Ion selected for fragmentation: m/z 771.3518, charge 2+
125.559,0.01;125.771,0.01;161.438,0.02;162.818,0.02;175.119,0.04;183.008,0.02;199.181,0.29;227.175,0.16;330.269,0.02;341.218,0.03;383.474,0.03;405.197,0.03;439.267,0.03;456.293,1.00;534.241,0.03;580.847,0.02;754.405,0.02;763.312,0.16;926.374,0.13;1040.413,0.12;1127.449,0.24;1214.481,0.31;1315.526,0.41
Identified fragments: y3 +EEK 405.197 | y4 +E 534.241 | y6 +ND 763.312 | y7 +Y 926.374 | y8 +N 1040.413 | y9 +S 1127.449 | y10 +S 1214.481 | y11 +T 1315.526 | b2 +LL 227.175 | a2 199.181
Putative peptide: LLTSSNYNDEEEK
Assignment confidence: 99%
Modifications: none
Calculated mass: 1540.6893 Da
Precursor error: -0.2 ppm
Explained intensity: 60%
Bonds covered: 8 of 12
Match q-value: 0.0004
Neutral mass: 1540.689 Da
Specificity: one end was not made by the enzyme

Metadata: The study covers Spodoptera frugiperda and Trichoplusia ni. The sample: strain: High Five; material: cells; extract: tryptic peptides, high pH reversed-phase prefractionated; method: MaxQuant Andromeda peak list, HCD FTMS. The proteins underwent trypsin digestion. Charge deconvolution was applied to those fragments whose charge was readable.